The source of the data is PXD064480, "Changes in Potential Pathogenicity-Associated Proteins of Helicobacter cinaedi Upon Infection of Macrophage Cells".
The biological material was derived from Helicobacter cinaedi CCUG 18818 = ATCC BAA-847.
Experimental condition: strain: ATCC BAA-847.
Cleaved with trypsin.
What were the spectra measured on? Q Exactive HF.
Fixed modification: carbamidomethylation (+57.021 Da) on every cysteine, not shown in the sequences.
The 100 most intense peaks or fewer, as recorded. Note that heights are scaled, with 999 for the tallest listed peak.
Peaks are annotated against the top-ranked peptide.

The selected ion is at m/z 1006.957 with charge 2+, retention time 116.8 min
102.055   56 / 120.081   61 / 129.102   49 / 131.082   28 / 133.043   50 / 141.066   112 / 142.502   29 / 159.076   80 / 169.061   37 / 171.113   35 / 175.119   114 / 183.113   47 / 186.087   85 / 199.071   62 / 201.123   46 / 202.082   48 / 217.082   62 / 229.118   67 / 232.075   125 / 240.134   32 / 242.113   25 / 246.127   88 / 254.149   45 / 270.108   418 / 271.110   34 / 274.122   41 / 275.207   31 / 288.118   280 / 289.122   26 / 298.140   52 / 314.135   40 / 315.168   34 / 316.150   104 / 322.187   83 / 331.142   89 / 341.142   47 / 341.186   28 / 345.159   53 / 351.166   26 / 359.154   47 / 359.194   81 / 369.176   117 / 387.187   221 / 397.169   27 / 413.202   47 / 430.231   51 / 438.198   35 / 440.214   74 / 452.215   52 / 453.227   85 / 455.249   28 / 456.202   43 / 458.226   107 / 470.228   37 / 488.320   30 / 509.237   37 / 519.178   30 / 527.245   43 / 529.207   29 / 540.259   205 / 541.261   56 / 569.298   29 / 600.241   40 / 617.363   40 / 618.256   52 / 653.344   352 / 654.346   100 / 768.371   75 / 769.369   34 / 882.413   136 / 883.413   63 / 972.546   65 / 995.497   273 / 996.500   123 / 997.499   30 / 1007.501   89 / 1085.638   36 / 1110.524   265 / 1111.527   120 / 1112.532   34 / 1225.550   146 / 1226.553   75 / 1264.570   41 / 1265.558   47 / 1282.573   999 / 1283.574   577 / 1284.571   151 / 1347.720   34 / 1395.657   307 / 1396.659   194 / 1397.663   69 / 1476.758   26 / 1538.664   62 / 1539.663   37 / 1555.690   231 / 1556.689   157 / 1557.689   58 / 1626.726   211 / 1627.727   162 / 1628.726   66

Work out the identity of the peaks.
imm. E	102.055
imm. F	120.081
a2	131.082
imm. C(cam)	133.043
b2-H2O	141.066
b2	159.076
int. VA	171.113
y1	175.119
int. LS-H2O	183.113
int. SE-H2O	199.071
int. LS	201.123
int. SE	217.082
int. EV	229.118
int. AC	232.075
int. CI-CO	246.127
b3-H2O	270.108
b3-H2O isotope	271.110
int. CI	274.122
b3	288.118
b3 isotope	289.122
int. SEV-H2O	298.140
int. SEV	316.150
y2	322.187
int. VAC	331.142
int. ACI	345.159
a4	359.194
b4-H2O	369.176
b4	387.187
a5	430.231
b5-H2O	440.214
y3	453.227
b5	458.226
y4	540.259
y4 isotope	541.261
b6-H2O	600.241
b6	618.256
y5	653.344
y5 isotope	654.346
y6	768.371
y6 isotope	769.369
y7	882.413
y7 isotope	883.413
y8	995.497
y8 isotope	996.500
y8 2nd isotope	997.499
y9	1110.524
y9 isotope	1111.527
y9 2nd isotope	1112.532
y10	1225.550
y10 isotope	1226.553
y11-H2O	1264.570
y11	1282.573
y11 isotope	1283.574
y11 2nd isotope	1284.571
y12	1395.657
y12 isotope	1396.659
y12 2nd isotope	1397.663
y13-NH3	1538.664
y13-NH3 isotope	1539.663
y13	1555.690
y13 isotope	1556.689
y13 2nd isotope	1557.689
y14	1626.726
y14 isotope	1627.727
y14 2nd isotope	1628.726

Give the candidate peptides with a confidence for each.
  ASEVACIGDDLNDLSMFR, 99%

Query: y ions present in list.
y1, y2, y3, y4, y5, y6, y7, y8, y9, y10, y11, y12, y13 and y14.

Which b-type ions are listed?
b2, b3, b4, b5 and b6.

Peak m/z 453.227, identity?
The signal at m/z 453.227 corresponds to y3, namely the last 3 residues (MFR), charge 1+.

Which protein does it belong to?
3-deoxy-D-manno-octulosonate 8-phosphate phosphatase, YrbI family (HCBAA847_2210, A0AAI8MPC1), residues 94 to 111.